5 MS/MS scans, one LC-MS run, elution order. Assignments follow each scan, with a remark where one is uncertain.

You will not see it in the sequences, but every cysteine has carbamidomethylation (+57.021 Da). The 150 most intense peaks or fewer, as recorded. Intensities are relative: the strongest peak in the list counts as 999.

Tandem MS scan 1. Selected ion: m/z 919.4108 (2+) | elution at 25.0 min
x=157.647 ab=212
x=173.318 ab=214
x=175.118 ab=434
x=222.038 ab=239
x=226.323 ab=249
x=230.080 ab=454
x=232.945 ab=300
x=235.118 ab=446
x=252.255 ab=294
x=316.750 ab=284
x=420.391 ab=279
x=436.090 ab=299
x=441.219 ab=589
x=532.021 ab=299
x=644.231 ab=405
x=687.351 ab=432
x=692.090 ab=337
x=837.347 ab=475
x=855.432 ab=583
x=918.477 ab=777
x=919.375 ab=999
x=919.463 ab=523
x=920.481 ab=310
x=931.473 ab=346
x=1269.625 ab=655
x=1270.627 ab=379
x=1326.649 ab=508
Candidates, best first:
1) YM[+15.9949]NSGPGNASGVFVHER, strong, 90%
Theoretical neutral mass: 1836.8213 Da
Explained intensity: 26%
Matched peaks: y1 (175.118); y3 (441.219); y5 (687.351); y12 (1269.625); y13 (1326.649); y12 isotope (1270.627)

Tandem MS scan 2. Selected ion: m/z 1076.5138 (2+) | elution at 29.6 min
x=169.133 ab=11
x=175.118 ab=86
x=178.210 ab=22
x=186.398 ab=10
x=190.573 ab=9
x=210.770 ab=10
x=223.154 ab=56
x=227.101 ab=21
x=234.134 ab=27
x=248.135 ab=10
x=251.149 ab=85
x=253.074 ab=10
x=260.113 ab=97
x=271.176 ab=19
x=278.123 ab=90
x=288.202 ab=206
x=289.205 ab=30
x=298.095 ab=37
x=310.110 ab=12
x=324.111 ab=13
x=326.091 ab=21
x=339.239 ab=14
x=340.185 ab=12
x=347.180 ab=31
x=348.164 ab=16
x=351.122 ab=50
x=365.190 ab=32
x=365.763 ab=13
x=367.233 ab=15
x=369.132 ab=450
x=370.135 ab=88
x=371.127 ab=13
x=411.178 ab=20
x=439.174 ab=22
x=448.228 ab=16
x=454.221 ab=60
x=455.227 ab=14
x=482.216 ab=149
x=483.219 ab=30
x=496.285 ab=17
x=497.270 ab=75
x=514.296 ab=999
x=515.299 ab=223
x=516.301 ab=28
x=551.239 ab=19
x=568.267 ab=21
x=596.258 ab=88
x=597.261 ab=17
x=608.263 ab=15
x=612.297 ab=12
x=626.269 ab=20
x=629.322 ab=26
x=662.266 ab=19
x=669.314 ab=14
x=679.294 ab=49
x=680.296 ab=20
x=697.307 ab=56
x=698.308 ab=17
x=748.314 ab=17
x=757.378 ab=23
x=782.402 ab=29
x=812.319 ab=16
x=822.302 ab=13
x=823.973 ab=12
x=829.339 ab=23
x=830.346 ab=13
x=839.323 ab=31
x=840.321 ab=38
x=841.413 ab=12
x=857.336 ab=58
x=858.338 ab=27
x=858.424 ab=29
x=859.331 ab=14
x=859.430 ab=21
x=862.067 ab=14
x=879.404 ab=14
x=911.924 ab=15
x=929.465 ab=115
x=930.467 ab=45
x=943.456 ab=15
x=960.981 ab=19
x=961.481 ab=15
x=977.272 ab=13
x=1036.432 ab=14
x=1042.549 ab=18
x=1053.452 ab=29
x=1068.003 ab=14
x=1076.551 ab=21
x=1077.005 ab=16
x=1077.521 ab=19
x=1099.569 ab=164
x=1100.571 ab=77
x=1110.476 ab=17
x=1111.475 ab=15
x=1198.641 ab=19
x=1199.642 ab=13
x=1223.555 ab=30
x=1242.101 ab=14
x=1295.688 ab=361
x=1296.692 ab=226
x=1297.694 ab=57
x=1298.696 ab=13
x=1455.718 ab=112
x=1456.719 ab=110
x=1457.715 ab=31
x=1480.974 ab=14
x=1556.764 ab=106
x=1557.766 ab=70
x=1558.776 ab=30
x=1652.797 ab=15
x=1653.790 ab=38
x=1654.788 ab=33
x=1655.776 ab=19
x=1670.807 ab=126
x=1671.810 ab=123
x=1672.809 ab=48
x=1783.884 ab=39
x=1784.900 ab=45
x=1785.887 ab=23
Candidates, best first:
1) ACHLNTCPVGIATQDPELR, very strong, 99%
Theoretical neutral mass: 2151.0201 Da
Explained intensity: 86%
Matched peaks: y1 (175.118); y2 (288.202); y4 (514.296); y5 (629.322); y6 (757.378); y7 (858.424); y8 (929.465); y9 (1042.549); y10 (1099.569); y11 (1198.641); y12 (1295.688); y13 (1455.718); y14 (1556.764); y15 (1670.807); y16 (1783.884); y17^2 (960.981); b3 (369.132); b4 (482.216); b5 (596.258); b6 (697.307); b7 (857.336); b9 (1053.452); b10 (1110.476); b11 (1223.555); y2-NH3 (271.176); y4-H2O (496.285); y4-NH3 (497.270); y5-NH3 (612.297); y15-H2O (1652.797); y15-NH3 (1653.790); b3-H2O (351.122); b6-H2O (679.294); b7-H2O (839.323); b9-NH3 (1036.432); a4 (454.221); a5 (568.267); a6 (669.314); a7 (829.339); p-NH3^2 (1068.003); internal HL-CO (223.154); internal PE (227.101); internal HL (251.149); internal CH (298.095); internal PEL (340.185); internal HLN (365.190); internal PVGI (367.233); internal CHL (411.178); y2 isotope (289.205); b3 isotope (370.135); a4 isotope (455.227); b4 isotope (483.219); y4 isotope (515.299); y4 2nd isotope (516.301); b5 isotope (597.261); b6-H2O isotope (680.296); b6 isotope (698.308); a7 isotope (830.346); b7 isotope (858.338); y7 isotope (859.430); y8 isotope (930.467); y17^2 isotope (961.481); y10 isotope (1100.571); b10 isotope (1111.475); y11 isotope (1199.642); y12 isotope (1296.692); y12 2nd isotope (1297.694); y12 3rd isotope (1298.696); y13 isotope (1456.719); y13 2nd isotope (1457.715); y14 isotope (1557.766); y14 2nd isotope (1558.776); y15-NH3 isotope (1654.788); y15 isotope (1671.810); y15 2nd isotope (1672.809); y16 isotope (1784.900)

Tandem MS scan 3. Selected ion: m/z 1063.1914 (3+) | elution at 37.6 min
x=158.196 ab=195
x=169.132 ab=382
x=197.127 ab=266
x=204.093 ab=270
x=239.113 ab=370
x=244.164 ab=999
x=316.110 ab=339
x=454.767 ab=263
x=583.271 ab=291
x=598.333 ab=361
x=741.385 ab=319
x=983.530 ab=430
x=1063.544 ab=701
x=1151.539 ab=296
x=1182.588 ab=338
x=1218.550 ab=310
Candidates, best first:
1) HTVFIKDSNGCIYPVEVNMPESVVLDPK, weak, 60%
Matched peaks: y2 (244.164); y9 (983.530); b2 (239.113); b5 (598.333); b20^2 (1151.539); internal PV-CO (169.132); internal PV (197.127)

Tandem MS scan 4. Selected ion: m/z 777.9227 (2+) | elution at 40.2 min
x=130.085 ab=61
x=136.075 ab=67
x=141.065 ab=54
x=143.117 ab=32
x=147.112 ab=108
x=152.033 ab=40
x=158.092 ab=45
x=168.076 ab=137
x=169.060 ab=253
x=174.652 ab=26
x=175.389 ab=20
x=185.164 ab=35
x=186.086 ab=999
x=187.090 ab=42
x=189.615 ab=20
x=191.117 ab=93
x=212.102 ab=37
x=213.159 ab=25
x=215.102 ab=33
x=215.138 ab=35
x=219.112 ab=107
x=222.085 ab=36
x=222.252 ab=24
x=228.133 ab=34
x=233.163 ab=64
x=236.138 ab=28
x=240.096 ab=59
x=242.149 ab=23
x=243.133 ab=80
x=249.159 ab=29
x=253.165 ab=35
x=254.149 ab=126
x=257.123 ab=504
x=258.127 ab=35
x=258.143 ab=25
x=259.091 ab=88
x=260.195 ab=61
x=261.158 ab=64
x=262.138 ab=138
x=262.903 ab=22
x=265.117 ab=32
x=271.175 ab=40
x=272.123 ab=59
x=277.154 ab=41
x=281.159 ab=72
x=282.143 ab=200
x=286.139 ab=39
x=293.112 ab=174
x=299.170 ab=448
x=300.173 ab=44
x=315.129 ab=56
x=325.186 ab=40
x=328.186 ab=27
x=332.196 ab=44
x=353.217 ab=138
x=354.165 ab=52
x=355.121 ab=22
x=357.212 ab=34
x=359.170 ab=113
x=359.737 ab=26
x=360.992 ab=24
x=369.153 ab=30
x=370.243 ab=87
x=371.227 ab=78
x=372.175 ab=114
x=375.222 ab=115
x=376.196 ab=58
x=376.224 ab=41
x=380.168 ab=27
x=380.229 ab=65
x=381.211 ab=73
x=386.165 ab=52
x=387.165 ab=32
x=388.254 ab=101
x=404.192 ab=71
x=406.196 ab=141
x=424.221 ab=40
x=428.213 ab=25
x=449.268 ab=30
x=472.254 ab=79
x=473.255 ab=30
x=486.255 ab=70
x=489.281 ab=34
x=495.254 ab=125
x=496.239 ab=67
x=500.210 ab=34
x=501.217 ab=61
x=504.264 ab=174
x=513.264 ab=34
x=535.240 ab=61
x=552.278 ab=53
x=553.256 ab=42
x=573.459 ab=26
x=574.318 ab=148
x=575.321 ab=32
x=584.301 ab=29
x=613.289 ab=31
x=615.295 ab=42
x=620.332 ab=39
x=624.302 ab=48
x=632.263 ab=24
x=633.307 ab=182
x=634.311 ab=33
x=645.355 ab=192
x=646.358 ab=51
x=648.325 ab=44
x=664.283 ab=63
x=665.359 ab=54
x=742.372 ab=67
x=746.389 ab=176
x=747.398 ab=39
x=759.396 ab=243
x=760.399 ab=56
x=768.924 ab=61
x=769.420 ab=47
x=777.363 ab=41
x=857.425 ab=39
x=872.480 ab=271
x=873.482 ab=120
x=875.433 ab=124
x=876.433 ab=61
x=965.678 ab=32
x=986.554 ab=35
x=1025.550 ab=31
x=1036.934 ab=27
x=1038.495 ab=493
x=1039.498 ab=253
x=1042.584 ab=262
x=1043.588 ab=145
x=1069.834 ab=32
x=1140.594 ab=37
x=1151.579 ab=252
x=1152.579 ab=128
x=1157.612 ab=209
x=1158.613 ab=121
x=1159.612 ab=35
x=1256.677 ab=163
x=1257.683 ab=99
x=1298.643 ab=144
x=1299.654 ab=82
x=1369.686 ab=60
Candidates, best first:
1) QGIVDGILNAGEQLK, very strong, 99%
Theoretical neutral mass: 1553.8413 Da
Explained intensity: 49%
Matched peaks: y1 (147.112); y2 (260.195); y3 (388.254); y5 (574.318); y6 (645.355); y7 (759.396); y8 (872.480); y10 (1042.584); y11 (1157.612); y12 (1256.677); b2 (186.086); b3 (299.170); b5 (513.264); y1-NH3 (130.085); y3-H2O (370.243); y3-NH3 (371.227); y7-NH3 (742.372); y10-NH3 (1025.550); y11-NH3 (1140.594); y12-NH3^2 (620.332); b2-H2O (168.076); b2-NH3 (169.060); b3-H2O (281.159); b3-NH3 (282.143); b4-H2O (380.229); b4-NH3 (381.211); b5-H2O (495.254); b5-NH3 (496.239); b6-H2O (552.278); b6-NH3 (553.256); b7-H2O (665.359); a2 (158.092); a3 (271.175); p-H2O^2 (768.924); internal IV-CO (185.164); internal IV (213.159); internal VD (215.102); internal LN (228.133); internal QL (242.149); internal VDG (272.123); internal DGI (286.139); internal GEQ (315.129); internal IVD (328.186); internal AGEQ (386.165); internal GEQL (428.213); b2 isotope (187.090); b3 isotope (300.173); y5 isotope (575.321); y6 isotope (646.358); y7 isotope (760.399); p-H2O^2 isotope (769.420); y8 isotope (873.482); y10 isotope (1043.588); y11 isotope (1158.613); y11 2nd isotope (1159.612); y12 isotope (1257.683)

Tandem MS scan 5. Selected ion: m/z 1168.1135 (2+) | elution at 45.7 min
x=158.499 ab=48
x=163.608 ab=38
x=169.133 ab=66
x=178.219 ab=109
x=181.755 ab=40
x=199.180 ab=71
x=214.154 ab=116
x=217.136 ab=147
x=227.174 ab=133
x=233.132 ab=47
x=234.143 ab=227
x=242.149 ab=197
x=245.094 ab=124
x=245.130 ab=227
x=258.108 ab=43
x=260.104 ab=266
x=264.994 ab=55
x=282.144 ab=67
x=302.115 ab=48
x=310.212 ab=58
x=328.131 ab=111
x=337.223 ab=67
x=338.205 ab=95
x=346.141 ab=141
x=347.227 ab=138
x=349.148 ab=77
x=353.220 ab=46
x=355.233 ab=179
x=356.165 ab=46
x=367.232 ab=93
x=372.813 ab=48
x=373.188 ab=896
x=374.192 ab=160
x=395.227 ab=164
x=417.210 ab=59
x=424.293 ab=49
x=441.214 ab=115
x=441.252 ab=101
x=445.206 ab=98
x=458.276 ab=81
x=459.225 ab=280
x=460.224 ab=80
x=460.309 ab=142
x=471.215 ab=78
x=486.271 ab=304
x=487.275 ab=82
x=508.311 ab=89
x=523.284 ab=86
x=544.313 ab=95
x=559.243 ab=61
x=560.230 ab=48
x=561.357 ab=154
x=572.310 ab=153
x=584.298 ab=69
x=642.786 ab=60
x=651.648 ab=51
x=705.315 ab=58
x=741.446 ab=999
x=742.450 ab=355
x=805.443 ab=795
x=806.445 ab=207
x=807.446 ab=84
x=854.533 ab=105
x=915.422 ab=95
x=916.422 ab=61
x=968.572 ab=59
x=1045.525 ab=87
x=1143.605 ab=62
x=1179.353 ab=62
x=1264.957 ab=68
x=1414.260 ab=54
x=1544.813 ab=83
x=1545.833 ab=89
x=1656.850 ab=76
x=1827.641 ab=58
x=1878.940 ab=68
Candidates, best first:
1) IMQLLQGYLDQNIPM[+15.9949]TLISK, strong, 90%
Theoretical neutral mass: 2334.2327 Da
Explained intensity: 62%
Matched peaks: y2 (234.143); y3 (347.227); y4 (460.309); y5 (561.357); y7 (805.443); b2 (245.130); b3 (373.188); b4 (486.271); y7-CH4SO (741.446); y8-CH4SO (854.533); y9-CH4SO (968.572); y10-NH3 (1143.605); y10-NH3^2 (572.310); y14-CH4SO (1544.813); b3-NH3 (356.165); a2 (217.136); a4 (458.276); internal PM[+15.9949]T-H2O (328.131); internal PM[+15.9949]T (346.141); internal QGY (349.148); internal QLL (355.233); internal IPM[+15.9949]T (459.225); internal LDQN (471.215); b3 isotope (374.192); b4 isotope (487.275); y7-CH4SO isotope (742.450); y7 isotope (806.445); y7 2nd isotope (807.446)

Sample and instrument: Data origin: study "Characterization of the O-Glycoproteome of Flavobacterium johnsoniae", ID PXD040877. Sample organism: Flavobacterium johnsoniae UW101. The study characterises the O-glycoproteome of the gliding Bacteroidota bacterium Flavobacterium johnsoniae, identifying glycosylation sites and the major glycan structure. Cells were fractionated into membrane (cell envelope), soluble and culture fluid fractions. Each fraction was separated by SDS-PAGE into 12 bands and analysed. Experimental condition: strain: UW101; material: soluble fraction; extract: SDS-PAGE gel bands, trypsin digest. Peptides were produced with trypsin as the protease. What were the spectra measured on? Orbitrap Fusion Lumos.